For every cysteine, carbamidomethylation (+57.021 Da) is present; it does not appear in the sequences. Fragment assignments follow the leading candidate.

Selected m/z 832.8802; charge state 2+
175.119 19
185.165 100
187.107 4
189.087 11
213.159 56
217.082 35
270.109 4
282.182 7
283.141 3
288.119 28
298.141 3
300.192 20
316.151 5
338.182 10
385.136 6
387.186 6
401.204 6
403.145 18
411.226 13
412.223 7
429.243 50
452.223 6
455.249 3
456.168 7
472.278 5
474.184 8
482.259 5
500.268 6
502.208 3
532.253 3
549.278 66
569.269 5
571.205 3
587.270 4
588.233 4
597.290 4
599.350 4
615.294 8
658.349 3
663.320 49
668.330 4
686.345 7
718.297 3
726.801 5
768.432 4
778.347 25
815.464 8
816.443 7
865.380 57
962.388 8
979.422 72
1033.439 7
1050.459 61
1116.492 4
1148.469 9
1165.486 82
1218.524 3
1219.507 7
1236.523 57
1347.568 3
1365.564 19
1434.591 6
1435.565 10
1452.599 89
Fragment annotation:
175.119: y1 +R
338.182: y2 +Y
452.223: y3 +N
549.278: y4 +P
663.320: y5 +N
778.347: y6 +D
865.380: y7 +S
979.422: y8 +N
1050.459: y9 +A
1165.486: y10 +D
1236.523: y11 +A
1365.564: y12 +E
1452.599: y13 +S
726.801: y13²⁺
213.159: b2 +LV
300.192: b3 +S
500.268: b5 +EA
615.294: b6 +D
532.253: y4-NH3
962.388: y8-NH3
1033.439: y9-NH3
1148.469: y10-NH3
1219.507: y11-NH3
1434.591: y13-H2O
1435.565: y13-NH3
282.182: b3-H2O
411.226: b4-H2O
482.259: b5-H2O
597.290: b6-H2O
668.330: b7-H2O
185.165: a2
472.278: a5
187.107: int. VS
189.087: int. SE-CO
217.082: int. SE
270.109: int. SEA-H2O
288.119: int. SEA
298.141: int. VSE-H2O
316.151: int. VSE
387.186: int. VSEA
403.145: int. SEAD
Ranking:
- LVSEADANSDNPNYR (99%)
PTMs: none | Formula: C68H105N21O28 | Precursor error: +1.2 ppm | Bonds covered: 13 of 14 | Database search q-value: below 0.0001 | Observed mass: 1663.746 Da | Stretches of unproven order: L1-V2

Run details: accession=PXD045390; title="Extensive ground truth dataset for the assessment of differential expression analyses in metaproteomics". Protein cleavage by trypsin. Instrument used: Orbitrap Exploris 480. Fragmentation used: HCD.